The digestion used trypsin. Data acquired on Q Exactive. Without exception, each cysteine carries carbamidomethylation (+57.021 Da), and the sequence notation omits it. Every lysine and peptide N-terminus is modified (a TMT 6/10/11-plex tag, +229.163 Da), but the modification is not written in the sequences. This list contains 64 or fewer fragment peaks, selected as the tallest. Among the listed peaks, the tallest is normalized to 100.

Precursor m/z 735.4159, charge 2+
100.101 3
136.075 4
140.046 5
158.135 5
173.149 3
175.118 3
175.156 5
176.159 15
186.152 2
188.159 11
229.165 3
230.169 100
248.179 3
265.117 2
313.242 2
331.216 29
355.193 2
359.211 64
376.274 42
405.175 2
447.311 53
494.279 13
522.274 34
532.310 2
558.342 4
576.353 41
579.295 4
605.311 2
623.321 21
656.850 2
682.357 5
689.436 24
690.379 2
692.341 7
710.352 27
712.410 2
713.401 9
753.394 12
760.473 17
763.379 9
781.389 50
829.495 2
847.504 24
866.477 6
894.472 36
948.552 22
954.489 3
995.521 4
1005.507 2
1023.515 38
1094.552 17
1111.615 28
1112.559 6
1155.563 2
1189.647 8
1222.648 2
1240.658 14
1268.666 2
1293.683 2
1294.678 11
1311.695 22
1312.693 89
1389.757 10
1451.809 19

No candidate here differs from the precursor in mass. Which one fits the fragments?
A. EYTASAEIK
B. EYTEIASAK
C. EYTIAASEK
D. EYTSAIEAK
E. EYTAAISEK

Candidate D, EYTSAIEAK.

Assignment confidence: almost certain, 99%
Explained peaks: 376.274 y1, 447.311 y2, 576.353 y3, 689.436 y4, 760.473 y5, 847.504 y6, 948.552 y7, 1111.615 y8, 359.211 b1, 522.274 b2, 623.321 b3, 710.352 b4, 781.389 b5, 894.472 b6, 1023.515 b7, 1094.552 b8, 558.342 y3-H2O, 829.495 y6-H2O, 605.311 b3-H2O, 692.341 b4-H2O, 763.379 b5-H2O, 1005.507 b7-H2O, 331.216 a1, 494.279 a2, 682.357 a4, 753.394 a5, 866.477 a6, 995.521 a7, 265.117 int(YT), 136.075 imm. Y, 230.169 intact tag